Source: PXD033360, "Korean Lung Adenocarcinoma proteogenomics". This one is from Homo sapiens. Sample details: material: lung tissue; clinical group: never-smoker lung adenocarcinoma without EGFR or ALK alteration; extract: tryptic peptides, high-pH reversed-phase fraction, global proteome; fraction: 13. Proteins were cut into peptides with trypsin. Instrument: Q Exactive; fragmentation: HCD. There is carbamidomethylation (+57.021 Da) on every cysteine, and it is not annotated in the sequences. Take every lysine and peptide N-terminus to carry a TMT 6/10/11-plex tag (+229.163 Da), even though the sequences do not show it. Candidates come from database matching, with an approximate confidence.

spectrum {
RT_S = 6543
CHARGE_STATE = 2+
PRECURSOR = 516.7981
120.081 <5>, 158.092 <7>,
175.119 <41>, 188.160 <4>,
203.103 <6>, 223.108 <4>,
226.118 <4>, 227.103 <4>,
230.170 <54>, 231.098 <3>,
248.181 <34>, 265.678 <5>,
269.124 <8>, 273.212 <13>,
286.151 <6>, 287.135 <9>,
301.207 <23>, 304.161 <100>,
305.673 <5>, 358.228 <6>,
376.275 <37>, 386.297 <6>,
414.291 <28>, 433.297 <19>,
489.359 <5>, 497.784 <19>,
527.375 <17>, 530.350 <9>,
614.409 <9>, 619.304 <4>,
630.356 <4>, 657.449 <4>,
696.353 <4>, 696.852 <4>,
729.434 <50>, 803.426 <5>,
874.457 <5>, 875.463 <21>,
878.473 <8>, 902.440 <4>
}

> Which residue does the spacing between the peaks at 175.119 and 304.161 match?
gap=129.042; residue=glutamate (E); residue mass=129.043

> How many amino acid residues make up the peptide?
The peptide has 7 residues.

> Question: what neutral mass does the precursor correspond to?
1031.582 Da, i.e. (m/z − 1.00728) × 2.

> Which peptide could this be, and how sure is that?
ALLSDER - 99%

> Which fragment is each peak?
158.09 y1-NH3, 175.12 y1, 230.17 cleaved tag, 273.21 a1, 286.15 y2-H2O, 287.14 y2-NH3, 301.21 b1, 304.16 y2, 386.30 a2, 414.29 b2, 527.38 b3, 614.41 b4, 619.30 y5, 729.43 b5